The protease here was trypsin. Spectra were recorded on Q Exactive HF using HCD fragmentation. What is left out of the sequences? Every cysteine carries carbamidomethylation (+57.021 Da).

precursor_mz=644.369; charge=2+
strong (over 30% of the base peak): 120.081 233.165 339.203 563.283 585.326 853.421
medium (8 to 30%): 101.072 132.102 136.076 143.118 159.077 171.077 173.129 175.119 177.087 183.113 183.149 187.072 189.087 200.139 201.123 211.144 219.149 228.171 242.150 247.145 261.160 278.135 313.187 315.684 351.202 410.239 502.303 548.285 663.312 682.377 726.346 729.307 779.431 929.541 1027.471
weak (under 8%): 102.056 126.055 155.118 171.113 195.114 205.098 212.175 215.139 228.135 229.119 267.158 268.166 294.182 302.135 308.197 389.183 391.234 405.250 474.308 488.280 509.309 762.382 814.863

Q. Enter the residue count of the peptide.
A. 13 residues.

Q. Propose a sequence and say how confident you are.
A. AVPLQPPPPLTSA, probability 99%

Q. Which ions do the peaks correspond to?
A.
y2 177.087
y3 278.135
y6 585.326
y7 682.377
y8 779.431
b2 171.113
b3 268.166
b5 509.309
y2-H2O 159.077
a2 143.118
imm(Q) 101.072